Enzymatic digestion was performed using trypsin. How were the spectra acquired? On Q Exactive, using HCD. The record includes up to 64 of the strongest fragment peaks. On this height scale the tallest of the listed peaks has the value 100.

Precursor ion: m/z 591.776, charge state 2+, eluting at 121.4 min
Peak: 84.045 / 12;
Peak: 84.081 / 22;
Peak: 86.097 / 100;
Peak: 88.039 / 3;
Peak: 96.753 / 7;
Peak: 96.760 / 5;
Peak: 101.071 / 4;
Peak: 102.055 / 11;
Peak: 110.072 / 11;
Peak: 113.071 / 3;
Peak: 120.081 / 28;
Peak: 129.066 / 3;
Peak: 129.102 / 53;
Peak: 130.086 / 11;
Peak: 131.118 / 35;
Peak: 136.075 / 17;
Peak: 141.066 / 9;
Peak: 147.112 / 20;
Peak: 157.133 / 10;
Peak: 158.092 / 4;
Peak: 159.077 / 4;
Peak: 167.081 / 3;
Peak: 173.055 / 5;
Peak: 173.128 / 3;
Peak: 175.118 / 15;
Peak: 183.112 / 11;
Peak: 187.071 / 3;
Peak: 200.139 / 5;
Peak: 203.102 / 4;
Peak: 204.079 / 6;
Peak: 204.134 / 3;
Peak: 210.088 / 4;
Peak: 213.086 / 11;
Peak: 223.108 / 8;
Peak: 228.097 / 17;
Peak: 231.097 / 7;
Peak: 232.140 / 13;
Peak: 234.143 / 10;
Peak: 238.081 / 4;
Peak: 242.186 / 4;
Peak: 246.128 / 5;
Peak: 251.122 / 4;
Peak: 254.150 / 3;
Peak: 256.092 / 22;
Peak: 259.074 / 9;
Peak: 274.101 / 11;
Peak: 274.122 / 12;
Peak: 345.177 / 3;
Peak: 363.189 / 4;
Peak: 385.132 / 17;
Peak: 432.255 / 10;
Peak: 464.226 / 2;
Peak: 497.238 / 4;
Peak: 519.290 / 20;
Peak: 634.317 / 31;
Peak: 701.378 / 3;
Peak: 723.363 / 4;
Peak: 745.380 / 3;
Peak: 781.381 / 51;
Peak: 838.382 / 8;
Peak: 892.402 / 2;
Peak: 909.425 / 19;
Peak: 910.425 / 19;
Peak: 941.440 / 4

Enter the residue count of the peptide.
Length: 10 residues.

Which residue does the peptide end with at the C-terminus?
K, that is, lysine.

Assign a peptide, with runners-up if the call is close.
LC(cam)ADFNVESK (confidence 99%)

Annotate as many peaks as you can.
86.10 imm. L/I
129.10 y1-H2O
120.08 imm. F
84.08 imm. K-NH3
147.11 y1
909.43 y8
274.12 b2
84.05 imm. E-H2O
130.09 y1-NH3
102.06 imm. E
234.14 y2
838.38 y7
246.13 a2
363.19 y3
723.36 y6
88.04 imm. D
345.18 y3-H2O
892.40 y8-NH3
Probable co-eluting peptide: DGTEFDSSIGR, 2+, precursor 592.26. Ions: b2 173.06, y1 175.12, y2 232.14, b3 274.10, y4 432.26, y5 519.29, y6 634.32, y7 781.38, y8 910.43